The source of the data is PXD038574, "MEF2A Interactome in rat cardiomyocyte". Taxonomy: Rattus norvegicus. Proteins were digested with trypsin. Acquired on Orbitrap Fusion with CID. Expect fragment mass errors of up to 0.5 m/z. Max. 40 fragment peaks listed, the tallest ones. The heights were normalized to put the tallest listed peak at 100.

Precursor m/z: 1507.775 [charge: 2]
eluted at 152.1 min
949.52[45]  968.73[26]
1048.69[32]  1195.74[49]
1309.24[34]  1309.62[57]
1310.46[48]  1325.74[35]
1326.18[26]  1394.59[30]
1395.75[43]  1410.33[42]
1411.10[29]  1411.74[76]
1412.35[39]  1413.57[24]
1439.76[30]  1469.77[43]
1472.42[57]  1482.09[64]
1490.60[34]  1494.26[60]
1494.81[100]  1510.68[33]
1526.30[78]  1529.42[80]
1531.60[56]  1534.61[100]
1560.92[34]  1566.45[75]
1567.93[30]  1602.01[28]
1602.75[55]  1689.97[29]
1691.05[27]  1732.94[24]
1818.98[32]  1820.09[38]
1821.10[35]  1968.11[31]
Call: (itraq8)-LEGGSSNVFSMFEQTQIQEFK(itraq8)
Match confidence: fairly confident, 90%
Runners-up: -
Modified residues: an iTRAQ 8-plex tag on the N-terminus and an iTRAQ 8-plex tag on K21 | Molecular formula: C120[13C]14H208N32[15N]2O42S | Share of listed intensity explained: 21% | Bonds covered: 8 of 20 | Residues the ladder does not order: L1-N7, Q14-Q16, I17-K21
Peaks accounted for: b7 at 949.52 | y5 at 968.73 | b8 at 1048.69 | b9 at 1195.74 | y8 at 1325.74 | b11-H2O at 1395.75 | b12 at 1560.92 | y10 at 1602.01 | b13 at 1689.97 | b13 M+1 at 1691.05 | y11 at 1732.94